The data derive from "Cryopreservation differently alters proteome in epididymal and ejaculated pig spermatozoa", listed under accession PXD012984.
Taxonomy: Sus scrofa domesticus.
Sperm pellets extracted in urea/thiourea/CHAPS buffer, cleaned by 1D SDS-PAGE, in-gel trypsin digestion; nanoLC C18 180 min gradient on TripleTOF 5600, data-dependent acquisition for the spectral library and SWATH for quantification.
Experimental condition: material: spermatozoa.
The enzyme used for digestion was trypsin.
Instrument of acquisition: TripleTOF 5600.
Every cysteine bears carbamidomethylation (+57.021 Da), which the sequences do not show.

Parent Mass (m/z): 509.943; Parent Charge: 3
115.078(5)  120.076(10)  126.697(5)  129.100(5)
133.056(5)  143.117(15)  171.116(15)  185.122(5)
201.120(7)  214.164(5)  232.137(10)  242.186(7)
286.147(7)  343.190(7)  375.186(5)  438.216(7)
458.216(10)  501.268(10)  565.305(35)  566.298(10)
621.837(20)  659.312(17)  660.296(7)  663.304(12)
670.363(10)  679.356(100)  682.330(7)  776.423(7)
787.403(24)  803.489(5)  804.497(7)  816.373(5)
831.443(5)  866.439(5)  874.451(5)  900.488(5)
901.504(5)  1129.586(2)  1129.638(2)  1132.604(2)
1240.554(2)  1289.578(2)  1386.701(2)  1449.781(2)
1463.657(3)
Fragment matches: y2 +GR 232.137, y7 659.312, y8 +K 787.403, y9 +I 900.488, y11 +TQ 1129.586, y11++ 565.305, y12++ +L 621.837, y13++ +D 679.356, b2 +GI 171.116, y13-H2O++ 670.363, a2 143.117, int. IK 242.186
Rank 1: GIDLTQIKGTGPDGR, probability 0.99
Molecular formula: C64H110N20O23; Calculated monoisotopic mass: 1526.8053 Da; Backbone bonds with an ion: 7 of 14; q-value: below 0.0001; Stretches of unproven order: G1-I2, T5-Q6, G9-D13, G14-R15